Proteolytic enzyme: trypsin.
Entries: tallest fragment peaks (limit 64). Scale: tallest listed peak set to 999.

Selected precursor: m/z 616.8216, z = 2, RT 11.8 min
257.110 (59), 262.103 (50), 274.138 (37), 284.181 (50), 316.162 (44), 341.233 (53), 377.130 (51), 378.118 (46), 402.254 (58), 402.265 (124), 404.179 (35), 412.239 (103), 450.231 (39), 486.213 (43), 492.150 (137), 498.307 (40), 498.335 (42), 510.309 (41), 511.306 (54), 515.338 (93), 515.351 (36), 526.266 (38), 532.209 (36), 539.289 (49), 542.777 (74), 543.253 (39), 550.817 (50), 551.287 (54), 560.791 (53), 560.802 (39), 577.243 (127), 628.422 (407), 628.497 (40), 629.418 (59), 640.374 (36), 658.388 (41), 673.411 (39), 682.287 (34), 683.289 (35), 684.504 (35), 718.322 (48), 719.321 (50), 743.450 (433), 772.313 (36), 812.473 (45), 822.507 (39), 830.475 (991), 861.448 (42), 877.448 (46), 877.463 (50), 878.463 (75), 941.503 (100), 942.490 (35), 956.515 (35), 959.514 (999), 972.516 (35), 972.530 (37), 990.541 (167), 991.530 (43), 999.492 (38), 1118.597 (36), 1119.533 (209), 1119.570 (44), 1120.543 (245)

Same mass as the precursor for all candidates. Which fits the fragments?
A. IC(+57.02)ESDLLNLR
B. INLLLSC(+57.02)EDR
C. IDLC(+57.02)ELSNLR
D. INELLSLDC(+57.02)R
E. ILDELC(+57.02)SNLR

(A)

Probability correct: 99%
Peak assignments: 402.254 is y3+ | 515.338 is y4+ | 628.422 is y5+ | 743.450 is y6+ | 830.475 is y7+ | 959.514 is y8+ | 1119.533 is y9+ | 718.322 is b6+ | 498.307 is y4-NH3+ | 812.473 is y7-H2O+ | 941.503 is y8-H2O+ | 942.490 is y8-NH3+ | 551.287 is y9-H2O++ | 1120.543 is y9+ iso1